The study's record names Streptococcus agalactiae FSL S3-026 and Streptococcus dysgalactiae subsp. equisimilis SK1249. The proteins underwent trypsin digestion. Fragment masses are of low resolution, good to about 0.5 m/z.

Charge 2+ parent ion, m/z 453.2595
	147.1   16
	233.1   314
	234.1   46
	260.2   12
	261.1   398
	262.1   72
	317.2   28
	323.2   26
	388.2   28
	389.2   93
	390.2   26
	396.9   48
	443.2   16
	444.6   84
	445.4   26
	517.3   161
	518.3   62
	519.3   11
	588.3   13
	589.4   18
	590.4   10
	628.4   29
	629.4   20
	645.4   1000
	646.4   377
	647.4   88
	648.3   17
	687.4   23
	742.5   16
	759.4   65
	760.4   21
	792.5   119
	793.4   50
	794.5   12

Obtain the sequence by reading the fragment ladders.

Precursor: m/z 453.2595; charge: 2+; neutral mass: 904.504 Da.

y ladder (C-terminus first), start = water + proton (19.018):
y2 260.2: +241.2 = possibly K/Q + L/I (order not shown)
y3 317.2: +57.0 = G
y4 388.2: +71.0 = A
y5 517.3: +129.1 = E
y6 645.4: +128.1 = K/Q
y7 792.5: +147.1 = F
From the last y ion to the whole peptide (MH+): 113.0 = L/I

b series, read from the N-terminus, starting from a proton (1.007):
b2 261.1: +260.1 = possibly E + M, or F + L/I, or L/I + M(+15.99), or P + Y (order not shown)
b3 389.2: +128.1 = K/Q
b4 518.3: +129.1 = E
b(n) 759.4: +241.1 = possibly K/Q + L/I (order not shown)
Mass difference, last b ion to MH+ minus H2O: 128.1 = K/Q

Joining the ladders at b 759.4 and y 260.2: 113.1 = L/I

The peptide assignment is IFQEAGIK, for which the calculated mass is 904.502 Da. These steps cannot tell L from I or K from Q.

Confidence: 0.99
Interpreted peaks: {"645.4": "y6", "261.1": "b2", "233.1": "a2", "517.3": "y5", "792.5": "y7", "389.2": "b3", "444.6": "parent-H2O 2+", "759.4": "b7", "518.3": "b4", "793.4": "y7 iso1", "396.9": "y7 2+", "388.2": "y4", "317.2": "y3", "323.2": "y6 2+", "390.2": "b3 iso1", "760.4": "b7 iso1", "260.2": "y2", "519.3": "b4 iso1"}